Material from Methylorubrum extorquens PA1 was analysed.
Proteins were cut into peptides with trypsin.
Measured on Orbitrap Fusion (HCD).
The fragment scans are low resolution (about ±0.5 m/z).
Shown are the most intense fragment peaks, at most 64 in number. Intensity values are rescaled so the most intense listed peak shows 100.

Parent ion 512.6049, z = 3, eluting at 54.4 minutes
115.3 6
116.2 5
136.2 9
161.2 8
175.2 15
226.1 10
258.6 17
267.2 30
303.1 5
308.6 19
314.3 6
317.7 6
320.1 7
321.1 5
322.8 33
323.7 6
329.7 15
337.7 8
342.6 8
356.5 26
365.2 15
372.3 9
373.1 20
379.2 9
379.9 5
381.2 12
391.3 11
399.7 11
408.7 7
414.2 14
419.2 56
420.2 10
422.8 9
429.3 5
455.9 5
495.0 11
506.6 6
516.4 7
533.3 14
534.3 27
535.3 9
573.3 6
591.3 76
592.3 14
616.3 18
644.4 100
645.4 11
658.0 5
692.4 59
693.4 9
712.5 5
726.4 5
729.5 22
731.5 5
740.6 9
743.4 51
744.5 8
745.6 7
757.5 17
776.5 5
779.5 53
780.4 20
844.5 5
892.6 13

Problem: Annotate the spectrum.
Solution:
175.2,y1
534.3,y4
591.3,y5
692.4,y6
779.5,y7
892.6,y8
320.1,b2
516.4,b4
644.4,b5
322.8,b5 2+
757.5,b6
379.2,b6 2+
844.5,b7
422.8,b7 2+
573.3,y5-H2O
337.7,y6-H2O 2+
381.2,y7-H2O 2+
391.3,a3
419.2,y3 or b3
136.2,imm Y
535.3,y4 isotope
592.3,y5 isotope
645.4,b5 isotope
693.4,y6 isotope
780.4,y7 isotope

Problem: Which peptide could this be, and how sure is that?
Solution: YRVPQLSTGDMLR [almost certain, 99%]